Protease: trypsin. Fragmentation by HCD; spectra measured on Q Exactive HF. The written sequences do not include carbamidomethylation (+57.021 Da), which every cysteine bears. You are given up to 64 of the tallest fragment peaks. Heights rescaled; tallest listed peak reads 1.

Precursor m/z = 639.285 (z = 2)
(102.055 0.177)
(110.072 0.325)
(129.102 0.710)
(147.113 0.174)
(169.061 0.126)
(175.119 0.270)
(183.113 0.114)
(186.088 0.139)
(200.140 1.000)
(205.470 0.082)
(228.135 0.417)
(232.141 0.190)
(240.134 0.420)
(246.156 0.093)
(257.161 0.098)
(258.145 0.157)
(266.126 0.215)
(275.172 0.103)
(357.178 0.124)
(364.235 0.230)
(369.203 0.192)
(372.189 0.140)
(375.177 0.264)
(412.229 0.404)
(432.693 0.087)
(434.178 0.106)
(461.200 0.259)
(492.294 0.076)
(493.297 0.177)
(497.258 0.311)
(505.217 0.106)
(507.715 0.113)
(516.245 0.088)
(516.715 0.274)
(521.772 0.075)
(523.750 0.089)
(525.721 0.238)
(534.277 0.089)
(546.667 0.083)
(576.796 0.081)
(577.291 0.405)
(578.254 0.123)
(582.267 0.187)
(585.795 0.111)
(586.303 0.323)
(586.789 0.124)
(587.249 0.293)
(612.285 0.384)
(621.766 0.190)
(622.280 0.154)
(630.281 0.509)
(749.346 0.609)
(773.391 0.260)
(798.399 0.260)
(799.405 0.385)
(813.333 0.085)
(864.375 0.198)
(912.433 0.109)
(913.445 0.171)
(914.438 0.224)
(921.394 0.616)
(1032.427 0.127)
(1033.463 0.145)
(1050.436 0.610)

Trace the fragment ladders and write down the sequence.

Precursor record: m/z 639.285 | charge 2+ | neutral mass 1276.555 Da.

y ions: C-terminus first, starting mass water plus a proton (19.018):
y1 175.119: +156.101 = R
y2 232.141: +57.022 = G
y3 369.203: +137.062 = H
y4 497.258: +128.055 = Q
y5 612.285: +115.027 = D
y6 749.346: +137.061 = H
y7 864.375: +115.029 = a gap consistent with D
y8 921.394: +57.019 = G
y9 1050.436: +129.042 = E
Subtracting the last y ion from MH+: 227.13 = possibly A + R, or L/I + N, or Q + V

Start at 1.007 (a proton) and follow the b series from the N-terminus:
b2 228.135: +227.128 = possibly A + R, or L/I + N, or Q + V
b3 357.178: +129.043 = E

From these steps alone: <227.128>EG<115.029>HDQHGR.

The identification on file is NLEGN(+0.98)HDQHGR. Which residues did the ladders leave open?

227.128 Da is NL, whose residues add up to 227.127.
115.029 Da is N(+0.98), whose residues add up to 115.027.
The whole peptide comes to 1276.554 Da, against 1276.555 measured.

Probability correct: 99%
Fragment ions: a2 = 200.140; y8 = 921.394; y9 = 1050.436; y6 = 749.346; p-H2O 2+ = 630.281; b2 = 228.135; y5 = 612.285; imm. H = 110.072; y4 = 497.258; y9-H2O 2+ = 516.715; y1 = 175.119; y6 2+ = 375.177; y8 2+ = 461.200; y9 2+ = 525.721; int QH = 266.126; y7 = 864.375; y3 = 369.203; y2 = 232.141; y10 2+ = 582.267; imm. E = 102.055; y9-H2O = 1032.427; b3 = 357.178; y7 2+ = 432.693